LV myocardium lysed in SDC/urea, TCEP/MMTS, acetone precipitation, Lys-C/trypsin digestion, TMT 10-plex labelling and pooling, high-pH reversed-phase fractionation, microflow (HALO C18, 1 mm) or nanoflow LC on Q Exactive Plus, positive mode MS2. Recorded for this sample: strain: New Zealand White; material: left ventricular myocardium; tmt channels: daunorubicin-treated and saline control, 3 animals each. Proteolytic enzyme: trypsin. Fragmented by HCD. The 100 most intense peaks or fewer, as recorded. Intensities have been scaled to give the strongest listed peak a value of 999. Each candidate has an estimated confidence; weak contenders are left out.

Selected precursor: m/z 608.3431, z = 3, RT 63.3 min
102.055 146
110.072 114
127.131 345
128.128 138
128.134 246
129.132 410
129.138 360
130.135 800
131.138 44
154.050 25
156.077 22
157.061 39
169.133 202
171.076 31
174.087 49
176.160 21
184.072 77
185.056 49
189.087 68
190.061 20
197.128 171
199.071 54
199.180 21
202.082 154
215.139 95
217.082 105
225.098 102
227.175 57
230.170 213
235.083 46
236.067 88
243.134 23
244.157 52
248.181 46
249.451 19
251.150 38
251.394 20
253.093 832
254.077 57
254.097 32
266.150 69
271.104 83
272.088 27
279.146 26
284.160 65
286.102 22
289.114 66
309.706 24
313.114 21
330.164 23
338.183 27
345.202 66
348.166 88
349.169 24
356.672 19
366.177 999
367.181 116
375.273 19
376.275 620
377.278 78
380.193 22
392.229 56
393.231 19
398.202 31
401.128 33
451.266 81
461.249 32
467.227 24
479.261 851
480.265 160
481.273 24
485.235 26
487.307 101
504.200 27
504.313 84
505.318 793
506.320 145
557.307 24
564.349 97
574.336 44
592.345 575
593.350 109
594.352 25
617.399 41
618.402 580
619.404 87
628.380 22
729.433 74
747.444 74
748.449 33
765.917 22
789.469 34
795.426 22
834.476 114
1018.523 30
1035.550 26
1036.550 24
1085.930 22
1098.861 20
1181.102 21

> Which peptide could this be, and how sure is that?
- DHLLIPVSNSELEK[TMT6plex] [confident]

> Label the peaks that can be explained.
immonium E = 102.055; immonium H = 110.072; reporter ion = 127.131; reporter ion = 128.128; reporter ion = 128.134; reporter ion = 129.132; reporter ion = 129.138; reporter ion = 130.135; reporter ion = 131.138; int(PV-CO) = 169.133; int(SN-CO) = 174.087; int(SN-H2O) = 184.072; int(SE-CO) = 189.087; int(PV) = 197.128; int(SE-H2O) = 199.071; int(LL-CO) = 199.180; int(SN) = 202.082; int(EL-CO) = 215.139; int(SE) = 217.082; a2 = 225.098; int(LL) = 227.175; tag ion = 230.170; b2-H2O = 235.083; int(EL) = 243.134; y2-H2O++ = 244.157; int(HL) = 251.150; b2 = 253.093; b2 13C = 254.097; int(PVS-H2O) = 266.150; int(SNS-H2O) = 271.104; int(PVS) = 284.160; int(SNS) = 289.114; y3++ = 309.706; int(SEL) = 330.164; a3 = 338.183; b6++ = 345.202; b3-H2O = 348.166; b3-H2O 13C = 349.169; b3 = 366.177; b3 13C = 367.181; y1 = 376.275; y1 13C = 377.278; int(PVSN) = 398.202; a4 = 451.266; b4-H2O = 461.249; b4 = 479.261; b4 13C = 480.265; b4 13C2 = 481.273; int(PVSNS) = 485.235; y2-H2O = 487.307; y2 = 505.318; y2 13C = 506.320; a5 = 564.349; b5-H2O = 574.336; b5 = 592.345; b5 13C = 593.350; b5 13C2 = 594.352; y3 = 618.402; y3 13C = 619.404; y4-H2O = 729.433; y4 = 747.444; y4 13C = 748.449; y5 = 834.476; y7-NH3 = 1018.523; y7 = 1035.550; y7 13C = 1036.550